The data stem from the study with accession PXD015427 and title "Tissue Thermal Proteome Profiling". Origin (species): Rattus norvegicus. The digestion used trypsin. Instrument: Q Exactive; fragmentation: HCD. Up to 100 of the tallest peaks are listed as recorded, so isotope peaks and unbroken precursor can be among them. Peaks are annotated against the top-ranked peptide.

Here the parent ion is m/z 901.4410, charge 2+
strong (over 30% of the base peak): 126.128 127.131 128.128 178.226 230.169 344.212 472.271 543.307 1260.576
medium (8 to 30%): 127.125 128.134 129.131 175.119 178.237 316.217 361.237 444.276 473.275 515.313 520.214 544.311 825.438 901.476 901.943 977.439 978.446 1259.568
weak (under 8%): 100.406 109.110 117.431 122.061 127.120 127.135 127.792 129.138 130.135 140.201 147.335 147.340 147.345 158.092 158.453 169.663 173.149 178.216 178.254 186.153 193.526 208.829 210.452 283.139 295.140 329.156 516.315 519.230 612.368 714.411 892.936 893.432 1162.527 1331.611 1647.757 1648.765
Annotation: 126.128 (reporter ion) | 127.120 (reporter ion) | 127.125 (reporter ion) | 127.131 (reporter ion) | 127.135 (reporter ion) | 128.128 (reporter ion) | 128.134 (reporter ion) | 129.131 (reporter ion) | 129.138 (reporter ion) | 130.135 (reporter ion) | 158.092 (y_1-NH3) | 175.119 (y_1) | 230.169 (tag ion) | 283.139 (internal PGQ) | 316.217 (a_1) | 344.212 (b_1) | 444.276 (a_2) | 472.271 (b_2) | 473.275 (b_2 13C) | 515.313 (a_3) | 516.315 (a_3 13C) | 519.230 (y_4-H2O) | 520.214 (y_4-NH3) | 543.307 (b_3) | 544.311 (b_3 13C) | 825.438 (b_6) | 892.936 (precursor-NH3++) | 893.432 (precursor-NH3++ 13C) | 977.439 (y_9) | 978.446 (y_9 13C) | 1162.527 (y_11) | 1259.568 (y_12)
Leading candidate: [TMT6plex]-NQAPGQPGASQW[Dioxidation]GSR (confidence 35%)